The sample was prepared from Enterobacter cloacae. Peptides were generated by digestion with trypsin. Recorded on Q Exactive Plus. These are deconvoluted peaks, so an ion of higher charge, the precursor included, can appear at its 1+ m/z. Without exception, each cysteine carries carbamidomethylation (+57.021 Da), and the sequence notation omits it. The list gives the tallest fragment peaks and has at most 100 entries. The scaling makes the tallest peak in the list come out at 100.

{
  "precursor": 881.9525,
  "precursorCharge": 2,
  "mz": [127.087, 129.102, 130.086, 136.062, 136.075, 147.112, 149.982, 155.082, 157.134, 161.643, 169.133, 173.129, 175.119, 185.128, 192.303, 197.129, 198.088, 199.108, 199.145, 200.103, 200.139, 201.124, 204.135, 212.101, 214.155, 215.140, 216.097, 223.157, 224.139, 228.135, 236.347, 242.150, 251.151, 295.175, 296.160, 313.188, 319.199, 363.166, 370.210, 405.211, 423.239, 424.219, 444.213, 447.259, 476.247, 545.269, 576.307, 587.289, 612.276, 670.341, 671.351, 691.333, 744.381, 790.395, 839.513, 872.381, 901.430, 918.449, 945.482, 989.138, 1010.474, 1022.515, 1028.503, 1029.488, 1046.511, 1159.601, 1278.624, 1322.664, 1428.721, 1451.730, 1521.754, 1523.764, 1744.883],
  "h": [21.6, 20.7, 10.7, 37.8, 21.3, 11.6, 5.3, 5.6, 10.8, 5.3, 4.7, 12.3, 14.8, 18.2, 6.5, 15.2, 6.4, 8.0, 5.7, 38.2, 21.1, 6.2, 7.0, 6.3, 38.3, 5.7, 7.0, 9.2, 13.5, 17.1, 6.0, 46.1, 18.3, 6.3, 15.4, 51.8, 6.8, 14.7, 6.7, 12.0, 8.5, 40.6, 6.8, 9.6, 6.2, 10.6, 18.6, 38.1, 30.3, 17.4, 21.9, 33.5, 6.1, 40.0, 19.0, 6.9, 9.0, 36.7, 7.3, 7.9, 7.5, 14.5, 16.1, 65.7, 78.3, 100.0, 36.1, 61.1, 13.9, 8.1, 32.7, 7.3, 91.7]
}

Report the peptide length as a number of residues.
Number of residues: 15.

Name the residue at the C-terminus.
That is lysine (K).

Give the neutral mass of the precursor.
The expression (m/z − 1.00728) × 2 evaluates to 1761.890 Da.

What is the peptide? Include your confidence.
QLAQYIQQVDEQTAK (confidence 0.99)

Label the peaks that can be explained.
1159.601 is y10; 1046.511 is y9; 1029.488 is y9-17; 1322.664 is y11; 313.188 is b3; 242.150 is b2; 424.219 is b4-17; 790.395 is y7; 214.155 is a2; 200.103 is int. AQ; 587.289 is b5-17; 918.449 is y8; 691.333 is y6; 1521.754 is y13; 136.075 is immonium Y; 200.139 is y2-18; 129.102 is y1-18; 576.307 is y5; 185.128 is int. LA; 228.135 is int. QV; 1028.503 is y9-18; 296.160 is b3-17; 363.166 is int. AQY; 224.139 is b2-18; 405.211 is int. QYI; 147.112 is y1; 157.134 is int. LA-28; 130.086 is y1-17; 447.259 is y4; 901.430 is y8-17; 423.239 is b4-18; 319.199 is y3; 370.210 is int. IQQ; 295.175 is b3-18; 201.124 is y2-17; 476.247 is int. LAQY

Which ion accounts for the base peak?
The identity of the m/z 1159.601 peak is y10: the last 10 residues (IQQVDEQTAK), charge 1+.

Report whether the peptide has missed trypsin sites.
No missed cleavages.

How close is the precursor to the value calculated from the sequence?
The calculated m/z is 881.9521, so the error is +0.4 ppm.